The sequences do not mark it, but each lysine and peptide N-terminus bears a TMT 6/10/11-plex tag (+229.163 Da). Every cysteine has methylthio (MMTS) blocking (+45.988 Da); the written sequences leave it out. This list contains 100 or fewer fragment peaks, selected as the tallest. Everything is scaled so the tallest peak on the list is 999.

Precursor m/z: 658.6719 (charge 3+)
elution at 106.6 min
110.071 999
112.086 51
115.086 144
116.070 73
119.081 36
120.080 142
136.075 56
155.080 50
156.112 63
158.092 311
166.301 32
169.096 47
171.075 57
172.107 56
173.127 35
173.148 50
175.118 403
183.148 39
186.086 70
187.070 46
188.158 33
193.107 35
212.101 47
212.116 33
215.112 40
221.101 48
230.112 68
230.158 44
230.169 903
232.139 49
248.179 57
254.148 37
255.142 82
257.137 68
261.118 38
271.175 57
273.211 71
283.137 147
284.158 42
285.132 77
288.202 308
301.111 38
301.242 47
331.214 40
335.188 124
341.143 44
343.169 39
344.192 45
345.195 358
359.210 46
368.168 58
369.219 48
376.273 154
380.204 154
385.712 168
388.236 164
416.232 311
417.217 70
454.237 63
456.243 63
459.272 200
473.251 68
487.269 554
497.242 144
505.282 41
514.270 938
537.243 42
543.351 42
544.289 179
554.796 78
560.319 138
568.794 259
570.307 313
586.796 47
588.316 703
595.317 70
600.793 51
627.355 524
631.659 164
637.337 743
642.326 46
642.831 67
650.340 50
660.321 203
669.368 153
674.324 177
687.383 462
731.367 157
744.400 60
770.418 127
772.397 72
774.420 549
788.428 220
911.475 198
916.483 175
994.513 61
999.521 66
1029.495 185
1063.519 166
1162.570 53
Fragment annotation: 110.071 immonium H | 112.086 immonium R-NH3 | 120.080 immonium F | 155.080 int(PG) | 158.092 y1-NH3 | 175.118 y1 | 186.086 int(GQ) | 212.101 int(TQ-H2O) | 215.112 y2-NH3 | 230.112 int(TQ) | 230.169 intact tag | 232.139 y2 | 257.137 int(HF-CO) | 283.137 int(PGQ) | 285.132 int(HF) | 343.169 y3-NH3 | 345.195 b1 | 388.236 a2 | 416.232 b2 | 417.217 y4 | 456.243 y8^2 | 459.272 a3 | 487.269 b3 | 497.242 y5-NH3 | 514.270 y5 | 560.319 a4 | 570.307 b4-H2O | 588.316 b4 | 600.793 b9^2 | 627.355 y6 | 637.337 p-CH4SO^3 | 669.368 b5-H2O | 674.324 b10^2 | 687.383 b5 | 770.418 b6-H2O | 774.420 y7 | 788.428 b6 | 911.475 y8 | 916.483 b7 | 994.513 y9-CH4SO | 999.521 b8-CH4SO | 1063.519 b8
Putative peptide: DAATVTQM[Oxidation]HFLPGQGR
Match probability: 99%
Runners-up: none
Molecular formula: C82[13C]4H137N24[15N]O26S
Precursor mass error: -2.7 ppm
Explained intensity: 71%
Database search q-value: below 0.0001

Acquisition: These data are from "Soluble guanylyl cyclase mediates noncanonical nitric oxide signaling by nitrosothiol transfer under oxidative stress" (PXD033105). The study covers Mus musculus and Rattus norvegicus. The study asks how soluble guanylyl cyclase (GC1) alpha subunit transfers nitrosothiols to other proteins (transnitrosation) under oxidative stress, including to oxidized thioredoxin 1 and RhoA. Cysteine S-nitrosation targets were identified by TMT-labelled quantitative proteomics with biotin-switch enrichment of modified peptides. The proteins underwent trypsin digestion. Which instrument? Q Exactive HF.